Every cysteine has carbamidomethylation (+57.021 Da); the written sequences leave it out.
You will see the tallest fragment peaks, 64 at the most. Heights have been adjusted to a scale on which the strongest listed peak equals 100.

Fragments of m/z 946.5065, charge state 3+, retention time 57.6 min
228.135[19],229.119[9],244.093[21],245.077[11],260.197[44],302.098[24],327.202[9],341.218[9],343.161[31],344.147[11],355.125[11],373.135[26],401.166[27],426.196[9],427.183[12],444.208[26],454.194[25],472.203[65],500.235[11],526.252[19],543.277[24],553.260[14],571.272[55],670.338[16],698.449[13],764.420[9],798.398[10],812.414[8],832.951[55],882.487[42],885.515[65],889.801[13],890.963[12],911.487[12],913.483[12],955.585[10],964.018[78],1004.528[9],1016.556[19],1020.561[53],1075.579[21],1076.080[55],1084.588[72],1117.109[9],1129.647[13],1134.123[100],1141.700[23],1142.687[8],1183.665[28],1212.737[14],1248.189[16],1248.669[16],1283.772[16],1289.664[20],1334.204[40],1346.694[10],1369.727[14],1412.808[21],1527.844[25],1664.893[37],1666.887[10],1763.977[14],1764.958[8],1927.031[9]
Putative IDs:
1) VAGDEVVQLYVHDEAASVTRPVLELK - high, 99%
Modifications: none | Formula: C126H205N33O41 | Precursor mass error: +0.2 ppm | Protein match: beta-glucosidase (CCNA_03149, A0A0H3CBJ4) | Protein positions: 722-747 | Protein's organism: Caulobacter vibrioides | Precursor neutral mass: 2836.498 Da
Peak annotations: y20^2 (1134.123); y17^2 (964.018); y19^2 (1084.588); b5 (472.203); b6 (571.272); y15^2 (832.951); y19-NH3^2 (1076.080); y18^2 (1020.561); y2 (260.197); y16^2 (882.487); y24^2 (1334.204); y15 (1664.893); b4 (343.161); y21^2 (1183.665); internal GDEV (401.166); internal AGDE (373.135); a5 (444.208); b5-H2O (454.194); y14 (1527.844); internal GDE (302.098); a6 (543.277); y10 (1141.700); internal AGD (244.093); y13 (1412.808); y19-H2O^2 (1075.579); b24^2 (1289.664); b3 (228.135); y12 (1283.772); b7 (670.338); y22^2 (1248.189); y11 (1212.737); y25^2 (1369.727); b6-H2O (553.260); y16 (1763.977); y6 (698.449); y24^3 (889.801); b9 (911.487); y25^3 (913.483); internal DE (245.077); internal DEV (344.147); b8 (798.398); y8 (955.585); internal EV (229.119); y6-NH3^2 (341.218); internal VVQ (327.202); y14^2 (764.420); y17 (1927.031)

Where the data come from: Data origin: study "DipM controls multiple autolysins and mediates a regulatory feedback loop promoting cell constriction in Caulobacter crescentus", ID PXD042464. The sample material stems from Caulobacter vibrioides. Experimental condition: strain: NA1000 derivative; material: cells; extract: anti-FLAG co-immunoprecipitation after formaldehyde crosslinking. enzyme=trypsin. Setup: Q Exactive Plus, HCD.